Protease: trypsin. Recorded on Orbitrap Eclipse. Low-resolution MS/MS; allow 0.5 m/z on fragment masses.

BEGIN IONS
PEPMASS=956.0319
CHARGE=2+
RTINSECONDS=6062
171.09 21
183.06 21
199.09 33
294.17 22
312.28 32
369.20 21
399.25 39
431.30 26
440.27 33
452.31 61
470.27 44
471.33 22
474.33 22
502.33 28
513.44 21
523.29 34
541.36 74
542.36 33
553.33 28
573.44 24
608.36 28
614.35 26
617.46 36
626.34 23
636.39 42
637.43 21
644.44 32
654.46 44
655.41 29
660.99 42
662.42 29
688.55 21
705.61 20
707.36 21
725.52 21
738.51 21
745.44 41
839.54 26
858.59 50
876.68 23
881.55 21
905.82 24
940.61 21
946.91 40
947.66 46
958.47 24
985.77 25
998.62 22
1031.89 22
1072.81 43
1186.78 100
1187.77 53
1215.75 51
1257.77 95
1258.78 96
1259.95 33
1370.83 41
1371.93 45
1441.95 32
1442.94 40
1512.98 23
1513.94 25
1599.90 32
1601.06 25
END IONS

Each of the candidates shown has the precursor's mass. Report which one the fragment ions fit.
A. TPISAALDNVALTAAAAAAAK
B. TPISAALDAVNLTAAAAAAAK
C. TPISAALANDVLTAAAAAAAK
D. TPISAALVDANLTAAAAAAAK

C

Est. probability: 99%
Fragment ions:
| m/z | ion |
|---|---|
| 431.30 | y(5) |
| 502.33 | y(6) |
| 573.44 | y(7) |
| 644.44 | y(8) |
| 745.44 | y(9) |
| 858.59 | y(10) |
| 1072.81 | y(12) |
| 1186.78 | y(13) |
| 1257.77 | y(14) |
| 1370.83 | y(15) |
| 1441.95 | y(16) |
| 1512.98 | y(17) |
| 1599.90 | y(18) |
| 905.82 | y(20)++ |
| 199.09 | b(2) |
| 312.28 | b(3) |
| 399.25 | b(4) |
| 470.27 | b(5) |
| 541.36 | b(6) |
| 654.46 | b(7) |
| 725.52 | b(8) |
| 839.54 | b(9) |
| 940.61 | y(11)-NH3 |
| 294.17 | b(3)-H2O |
| 452.31 | b(5)-H2O |
| 523.29 | b(6)-H2O |
| 636.39 | b(7)-H2O |
| 707.36 | b(8)-H2O |
| 171.09 | a(2) |
| 513.44 | a(6) |
| 626.34 | y(8)-H2O or a(7) |
| 946.91 | precursor-H2O++ |
| 542.36 | b(6) M+1 |
| 637.43 | b(7)-H2O M+1 |
| 1187.77 | y(13) M+1 |
| 1513.94 | y(17) M+1 |
| 1601.06 | y(18) M+1 |